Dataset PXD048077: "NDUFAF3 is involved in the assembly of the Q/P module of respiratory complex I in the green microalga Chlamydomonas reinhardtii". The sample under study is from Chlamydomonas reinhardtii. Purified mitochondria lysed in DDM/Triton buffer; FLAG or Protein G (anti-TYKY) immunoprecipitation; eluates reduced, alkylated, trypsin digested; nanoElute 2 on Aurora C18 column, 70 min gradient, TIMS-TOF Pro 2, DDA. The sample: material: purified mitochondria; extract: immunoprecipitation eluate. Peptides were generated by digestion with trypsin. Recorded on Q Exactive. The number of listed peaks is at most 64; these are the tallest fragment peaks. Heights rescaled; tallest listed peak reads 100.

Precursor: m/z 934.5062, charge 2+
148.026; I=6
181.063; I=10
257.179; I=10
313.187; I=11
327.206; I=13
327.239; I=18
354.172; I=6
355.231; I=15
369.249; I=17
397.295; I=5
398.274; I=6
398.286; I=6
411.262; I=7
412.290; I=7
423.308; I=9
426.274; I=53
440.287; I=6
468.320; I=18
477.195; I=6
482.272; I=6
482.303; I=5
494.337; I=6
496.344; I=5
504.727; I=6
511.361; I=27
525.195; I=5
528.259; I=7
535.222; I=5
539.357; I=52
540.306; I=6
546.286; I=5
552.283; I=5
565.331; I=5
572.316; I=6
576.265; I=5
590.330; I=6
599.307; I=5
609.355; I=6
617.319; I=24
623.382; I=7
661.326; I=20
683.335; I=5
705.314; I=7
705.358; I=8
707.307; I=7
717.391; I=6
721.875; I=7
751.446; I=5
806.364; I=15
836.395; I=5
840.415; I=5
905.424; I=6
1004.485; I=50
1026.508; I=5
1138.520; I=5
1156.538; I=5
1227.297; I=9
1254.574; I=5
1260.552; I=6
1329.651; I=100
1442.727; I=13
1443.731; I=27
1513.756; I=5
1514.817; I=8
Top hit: LAAVALPEVPAMDAGSLSR, 90%
Modifications: none
Chemical formula: C81H138N22O26S
Calculated monoisotopic mass: 1866.9873 Da
Mass error: +5.6 ppm
Share of listed intensity explained: 50%
Bond coverage: 8 of 18
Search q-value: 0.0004
Order taken from the database: L1-V4, P7-E8, P10-A11, A14-R19
Peak identities:
| m/z | ion |
|---|---|
| 590.330 | y(6) |
| 705.358 | y(7) |
| 836.395 | y(8) |
| 1004.485 | y(10) |
| 552.283 | y(11)(2+) |
| 1329.651 | y(13) |
| 1442.727 | y(14) |
| 721.875 | y(14)(2+) |
| 1513.756 | y(15) |
| 355.231 | b(4) |
| 426.274 | b(5) |
| 539.357 | b(6) |
| 572.316 | y(6)-H2O |
| 327.239 | a(4) |
| 511.361 | a(6) |
| 313.187 | internal AAVA |